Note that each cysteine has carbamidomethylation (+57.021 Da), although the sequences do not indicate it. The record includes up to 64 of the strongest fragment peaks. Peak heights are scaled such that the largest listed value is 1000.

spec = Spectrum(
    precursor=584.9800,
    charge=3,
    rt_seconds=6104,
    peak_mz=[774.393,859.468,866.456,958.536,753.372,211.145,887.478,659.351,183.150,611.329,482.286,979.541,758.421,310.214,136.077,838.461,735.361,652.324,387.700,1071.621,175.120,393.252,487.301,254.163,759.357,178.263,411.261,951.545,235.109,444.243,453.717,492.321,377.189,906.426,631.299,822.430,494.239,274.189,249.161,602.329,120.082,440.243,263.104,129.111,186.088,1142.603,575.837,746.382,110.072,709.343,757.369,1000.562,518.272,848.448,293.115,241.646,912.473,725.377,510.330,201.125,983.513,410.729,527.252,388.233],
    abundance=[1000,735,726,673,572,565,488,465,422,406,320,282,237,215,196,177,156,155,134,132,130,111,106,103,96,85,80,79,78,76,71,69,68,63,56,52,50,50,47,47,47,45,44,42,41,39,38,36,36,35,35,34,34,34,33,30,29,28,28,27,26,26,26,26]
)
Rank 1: RPWPDTIIYEAHVR
ID confidence: 99%
Other possibilities: none in contention
Chemical formula: C81H121N23O21
Calculated mass: 1751.9107 Da
Precursor error: +4.2 ppm
Cleavages seen: 10 of 13
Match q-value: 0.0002
Peak annotations: 175.120 = y1 +R, 274.189 = y2 +V, 482.286 = y4 +AH, 241.646 = y4++, 611.329 = y5 +E, 774.393 = y6 +Y, 387.700 = y6++, 887.478 = y7 +I, 444.243 = y7++, 1000.562 = y8 +I, 254.163 = b2 +RP, 440.243 = b3 +W, 652.324 = b5 +PD, 753.372 = b6 +T, 377.189 = b6++, 866.456 = b7 +I, 979.541 = b8 +I, 1142.603 = b9 +Y, 757.369 = y6-NH3, 735.361 = b6-H2O, 848.448 = b7-H2O, 725.377 = a6, 838.461 = a7, 951.545 = a8, 293.115 = int. YE, 110.072 = imm. H, 136.077 = imm. Y

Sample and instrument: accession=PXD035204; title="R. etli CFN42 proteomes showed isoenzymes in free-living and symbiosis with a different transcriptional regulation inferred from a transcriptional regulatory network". organism=Rhizobium etli CFN 42. Sample conditions: strain: CFN42; material: bacteroids from root nodules; setting: symbiosis with Phaseolus vulgaris; time: 18 days post-inoculation. Digestion of the proteins employed trypsin. Recorded with HCD fragmentation (instrument: LTQ).